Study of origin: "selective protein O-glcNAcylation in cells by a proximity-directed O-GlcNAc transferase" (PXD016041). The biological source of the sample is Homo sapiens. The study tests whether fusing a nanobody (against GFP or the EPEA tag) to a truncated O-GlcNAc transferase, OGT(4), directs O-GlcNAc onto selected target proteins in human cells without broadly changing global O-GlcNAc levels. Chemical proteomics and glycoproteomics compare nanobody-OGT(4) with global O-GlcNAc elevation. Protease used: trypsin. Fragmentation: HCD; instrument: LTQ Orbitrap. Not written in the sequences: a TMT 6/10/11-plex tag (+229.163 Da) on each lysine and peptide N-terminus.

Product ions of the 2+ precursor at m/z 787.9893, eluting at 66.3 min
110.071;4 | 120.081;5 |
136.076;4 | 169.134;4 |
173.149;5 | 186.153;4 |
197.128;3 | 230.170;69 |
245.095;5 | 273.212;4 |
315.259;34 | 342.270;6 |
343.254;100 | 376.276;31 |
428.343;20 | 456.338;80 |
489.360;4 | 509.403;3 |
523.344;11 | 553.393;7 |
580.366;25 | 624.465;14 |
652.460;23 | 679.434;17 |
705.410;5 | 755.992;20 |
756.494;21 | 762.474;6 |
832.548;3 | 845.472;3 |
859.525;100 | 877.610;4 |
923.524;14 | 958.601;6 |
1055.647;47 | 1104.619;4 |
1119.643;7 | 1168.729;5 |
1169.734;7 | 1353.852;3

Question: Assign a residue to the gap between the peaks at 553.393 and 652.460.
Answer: Taking the difference yields 99.067, in agreement with valine (V), residue mass 99.068.

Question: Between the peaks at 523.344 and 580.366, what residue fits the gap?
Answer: The residue mass of glycine (G) is 57.021, which matches the gap of 57.022.

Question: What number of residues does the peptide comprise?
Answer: A total of 10 residues.

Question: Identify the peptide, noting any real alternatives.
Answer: LIPVPM(ox)VGFK - 0.99

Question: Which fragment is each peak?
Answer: y(1) at 376.276 | y(2) at 523.344 | y(3) at 580.366 | y(4) at 679.434 | y(6) at 923.524 | y(8) at 1119.643 | b(1) at 343.254 | b(2) at 456.338 | b(3) at 553.393 | b(4) at 652.460 | y(5)-CH4SO at 762.474 | y(6)-CH4SO at 859.525 | y(7)-CH4SO at 958.601 | y(8)-CH4SO at 1055.647 | y(9)-CH4SO at 1168.729 | b(6)-CH4SO at 832.548 | a(1) at 315.259 | a(2) at 428.343 | a(4) at 624.465 | precursor-CH4SO^2 at 755.992 | internal PV-CO at 169.134 | internal PV at 197.128 | internal PM(ox) at 245.095 | Imm-F at 120.081 | cleaved tag at 230.170 | precursor-CH4SO^2+i at 756.494 | y(9)-CH4SO+i at 1169.734